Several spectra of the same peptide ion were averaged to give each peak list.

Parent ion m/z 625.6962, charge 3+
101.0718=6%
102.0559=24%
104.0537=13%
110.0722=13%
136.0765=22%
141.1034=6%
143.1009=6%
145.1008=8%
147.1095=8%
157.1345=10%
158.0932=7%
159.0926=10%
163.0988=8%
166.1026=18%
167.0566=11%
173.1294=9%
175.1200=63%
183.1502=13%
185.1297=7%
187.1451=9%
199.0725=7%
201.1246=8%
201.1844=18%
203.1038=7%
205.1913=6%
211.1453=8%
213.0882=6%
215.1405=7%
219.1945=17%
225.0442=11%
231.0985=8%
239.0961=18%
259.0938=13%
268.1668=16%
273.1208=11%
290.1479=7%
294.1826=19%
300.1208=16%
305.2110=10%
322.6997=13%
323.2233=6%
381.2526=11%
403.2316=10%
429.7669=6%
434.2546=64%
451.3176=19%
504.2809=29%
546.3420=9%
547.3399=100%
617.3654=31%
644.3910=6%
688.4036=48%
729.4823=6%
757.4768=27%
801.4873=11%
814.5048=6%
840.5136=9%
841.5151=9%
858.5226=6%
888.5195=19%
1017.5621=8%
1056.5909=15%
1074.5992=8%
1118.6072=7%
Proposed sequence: (itraq8)-ELPLTESLALTIDR
Confidence in the match: firm
Modified residues: an iTRAQ 8-plex tag on the N-terminus; Molecular formula: C76[13C]7H143N20[15N]O27; Explained intensity: 64%; Bonds covered: 13 of 13; Protein match: 2,3-bisphosphoglycerate-dependent phosphoglycerate mutase (gpmA, P62707); Protein positions: 147-160; Order not shown by the fragments: none
What each peak is:
m/z 102.0559: E immonium
m/z 157.1345: internal LA-CO
m/z 158.0932: y(1)-NH3
m/z 173.1294: internal SL-CO
m/z 175.1200: y(1)
m/z 183.1502: internal LP-CO
m/z 185.1297: internal LA
m/z 187.1451: internal LT-CO
m/z 201.1246: internal SL
m/z 203.1038: internal TE-CO
m/z 211.1453: internal LP
m/z 213.0882: internal TE-H2O
m/z 215.1405: internal LT
m/z 231.0985: internal TE
m/z 273.1208: y(2)-NH3
m/z 290.1479: y(2)
m/z 305.2110: whole tag
m/z 403.2316: y(3)
m/z 434.2546: b(1)
m/z 504.2809: y(4)
m/z 547.3399: b(2)
m/z 617.3654: y(5)
m/z 644.3910: b(3)
m/z 688.4036: y(6)
m/z 729.4823: a(4)
m/z 757.4768: b(4)
m/z 801.4873: y(7)
m/z 840.5136: b(5)-H2O
m/z 858.5226: b(5)
m/z 888.5195: y(8)
m/z 1017.5621: y(9)
m/z 1056.5909: b(7)-H2O
m/z 1074.5992: b(7)
m/z 1118.6072: y(10)

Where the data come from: Organism(s): Escherichia coli. The spectra were recorded with HCD fragmentation.